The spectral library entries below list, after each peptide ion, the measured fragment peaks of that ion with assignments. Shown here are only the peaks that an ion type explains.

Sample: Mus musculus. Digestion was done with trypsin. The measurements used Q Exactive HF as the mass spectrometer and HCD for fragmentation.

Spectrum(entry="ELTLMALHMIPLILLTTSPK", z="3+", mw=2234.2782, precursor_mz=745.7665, masses=np.array([129.102,147.113,183.149,199.181,211.144,215.139,225.123,226.155,227.175,243.134,244.165,269.107,322.187,324.228,326.171,331.197,344.179,382.190,417.215,432.246,437.311,439.255,446.239,453.228,533.292,550.399,570.297,641.333,646.376,732.433,754.415,759.461,872.545,891.472,909.484,985.626,1022.522,1040.530,1082.680,1135.591,1153.604,1195.767]), heights=np.array([94,71,523,138,508,999,195,97,76,242,472,142,178,265,297,284,87,201,76,129,109,232,75,227,447,70,143,105,498,66,85,534,371,254,132,143,207,196,662,177,171,82]), ann=["y1-H2O","y1","int. IP-CO","int. LI-CO","int. IP","a2","b2-H2O","y2-H2O","int. LI","b2","y2","int. HM","int. ALH","int. IPL","b3-H2O","y3","b3","int. LHM","int. TLMA","y4","int. IPLI","b4-H2O","b8-H2O^2","int. MALH","y5","int. PLILL","b5-H2O","b6-H2O","y6","y13^2","b7-H2O","y7","y8","b8-H2O","b8","y9","b9-H2O","b9","y10","b10-H2O","b10","y11"])
Match confidence: very high, 99%

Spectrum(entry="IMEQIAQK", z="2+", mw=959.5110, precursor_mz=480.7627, masses=np.array([129.102,130.086,147.113,217.137,245.131,257.162,258.144,275.172,346.208,389.149,424.221,459.295,502.238,570.326,587.349,698.382,716.395,847.433]), heights=np.array([999,425,436,696,111,70,220,146,285,91,91,140,66,68,96,104,360,263]), ann=["y1-H2O","y1-NH3","y1","a2","b2","y2-H2O","y2-NH3","y2","y3","int. MEQ","y7^2","y4","b4","y5-NH3","y5","y6-H2O","y6","y7"])
Match confidence: very high, 99%